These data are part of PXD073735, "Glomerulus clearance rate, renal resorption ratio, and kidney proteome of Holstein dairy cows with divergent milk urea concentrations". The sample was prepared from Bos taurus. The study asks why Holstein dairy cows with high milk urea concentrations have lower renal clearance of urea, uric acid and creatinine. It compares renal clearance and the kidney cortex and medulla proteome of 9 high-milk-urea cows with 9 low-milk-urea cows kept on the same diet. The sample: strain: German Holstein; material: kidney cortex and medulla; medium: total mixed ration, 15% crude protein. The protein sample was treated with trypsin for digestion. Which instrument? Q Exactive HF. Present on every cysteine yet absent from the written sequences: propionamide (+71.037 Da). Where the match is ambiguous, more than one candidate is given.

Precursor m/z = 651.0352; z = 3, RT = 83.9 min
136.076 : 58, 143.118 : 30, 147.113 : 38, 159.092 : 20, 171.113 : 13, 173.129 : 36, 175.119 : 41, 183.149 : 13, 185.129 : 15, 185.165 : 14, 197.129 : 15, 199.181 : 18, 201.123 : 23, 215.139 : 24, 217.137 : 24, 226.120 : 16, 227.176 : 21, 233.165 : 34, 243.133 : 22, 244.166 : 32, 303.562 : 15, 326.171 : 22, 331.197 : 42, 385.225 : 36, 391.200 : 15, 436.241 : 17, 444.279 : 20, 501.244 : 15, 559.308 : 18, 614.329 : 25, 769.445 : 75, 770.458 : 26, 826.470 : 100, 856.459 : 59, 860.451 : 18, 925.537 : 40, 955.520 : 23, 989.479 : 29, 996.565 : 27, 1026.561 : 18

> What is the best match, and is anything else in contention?
MIQQLLEVAVGPLDISPK - 99%

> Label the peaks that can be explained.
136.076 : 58 ?, 143.118 : 30 internal VA-CO, 147.113 : 38 y1, 159.092 : 20 ?, 171.113 : 13 internal VA, 173.129 : 36 internal IS-CO, 175.119 : 41 ?, 183.149 : 13 ?, 185.129 : 15 ?, 185.165 : 14 ?, 197.129 : 15 ?, 199.181 : 18 internal LL-CO, 201.123 : 23 internal IS, 215.139 : 24 internal LE-CO, 217.137 : 24 a2, 226.120 : 16 ?, 227.176 : 21 internal LL, 233.165 : 34 ?, 243.133 : 22 internal LE, 244.166 : 32 y2, 303.562 : 15 ?, 326.171 : 22 internal PLD, 331.197 : 42 y3, 385.225 : 36 y7 2+, 391.200 : 15 ?, 436.241 : 17 ?, 444.279 : 20 y4, 501.244 : 15 b4, 559.308 : 18 y5, 614.329 : 25 b5, 769.445 : 75 y7, 770.458 : 26 ?, 826.470 : 100 y8, 856.459 : 59 b7, 860.451 : 18 ?, 925.537 : 40 y9, 955.520 : 23 b8, 989.479 : 29 ?, 996.565 : 27 y10, 1026.561 : 18 b9

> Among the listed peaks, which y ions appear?
y1, y2, y3, y4, y5, y7, y8, y9 and y10.

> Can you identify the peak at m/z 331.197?
Peak m/z 331.197 -> y3: the last 3 residues (SPK), charge 1+.

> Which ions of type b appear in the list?
b4, b5, b7, b8 and b9.

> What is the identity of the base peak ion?
m/z 826.470 is due to y8, that is, the last 8 residues (GPLDISPK), charge 1+.